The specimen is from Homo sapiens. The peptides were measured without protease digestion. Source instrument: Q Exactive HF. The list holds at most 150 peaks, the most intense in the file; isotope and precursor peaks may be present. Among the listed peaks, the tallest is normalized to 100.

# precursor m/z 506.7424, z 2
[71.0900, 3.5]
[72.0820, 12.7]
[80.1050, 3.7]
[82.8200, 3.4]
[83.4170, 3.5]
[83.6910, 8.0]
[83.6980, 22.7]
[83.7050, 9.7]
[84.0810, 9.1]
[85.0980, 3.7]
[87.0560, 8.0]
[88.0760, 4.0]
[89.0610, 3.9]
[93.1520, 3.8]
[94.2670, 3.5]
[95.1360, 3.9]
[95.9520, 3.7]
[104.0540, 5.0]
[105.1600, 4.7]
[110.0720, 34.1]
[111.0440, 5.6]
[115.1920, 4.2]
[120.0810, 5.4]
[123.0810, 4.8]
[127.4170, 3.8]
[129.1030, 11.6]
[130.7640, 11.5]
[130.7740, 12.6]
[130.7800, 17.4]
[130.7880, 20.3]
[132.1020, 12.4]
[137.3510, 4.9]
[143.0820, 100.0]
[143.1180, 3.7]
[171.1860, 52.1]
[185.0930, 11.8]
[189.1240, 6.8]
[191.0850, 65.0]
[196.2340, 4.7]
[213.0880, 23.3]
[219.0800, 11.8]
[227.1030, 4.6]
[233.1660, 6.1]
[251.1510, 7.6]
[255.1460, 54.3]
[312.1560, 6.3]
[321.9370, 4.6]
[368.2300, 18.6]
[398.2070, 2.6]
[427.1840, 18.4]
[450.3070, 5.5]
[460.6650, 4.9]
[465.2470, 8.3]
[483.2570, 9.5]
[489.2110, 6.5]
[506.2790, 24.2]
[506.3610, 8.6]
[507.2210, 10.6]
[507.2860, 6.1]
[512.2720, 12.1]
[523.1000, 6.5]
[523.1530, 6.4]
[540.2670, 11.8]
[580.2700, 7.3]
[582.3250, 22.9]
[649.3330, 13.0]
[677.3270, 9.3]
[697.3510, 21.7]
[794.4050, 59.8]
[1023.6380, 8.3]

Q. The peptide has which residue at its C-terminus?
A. Valine, symbol V.

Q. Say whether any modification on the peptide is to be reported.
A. No.

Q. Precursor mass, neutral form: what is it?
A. Neutral mass: 1011.470 Da; formula: (m/z − 1.00728) × 2.

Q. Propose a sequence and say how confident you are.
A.
  SMPDVDLHV (confidence 0.99)

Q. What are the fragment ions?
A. y2+ = 255.15; y3+ = 368.23; y4+ = 483.26; y5+ = 582.33; y6+ = 697.35; y7+ = 794.41; b2+ = 219.08; y4-H2O+ = 465.25; a2+ = 191.09; int PDV = 312.16; int PDVD = 427.18; int PDVDL = 540.27; int PDVDLH = 677.33; Imm-V = 72.08; Imm-M = 104.05; Imm-H = 110.07

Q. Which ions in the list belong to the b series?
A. b2.

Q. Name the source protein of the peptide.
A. Neuroblast differentiation-associated protein AHNAK (AHNAK, Q09666), residues 698 to 706.

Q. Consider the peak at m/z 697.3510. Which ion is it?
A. Peak m/z 697.3510 -> y6+: the last 6 residues (DVDLHV), charge 1+.

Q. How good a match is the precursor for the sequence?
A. With a calculated m/z of 506.7420, the error comes to +0.7 ppm.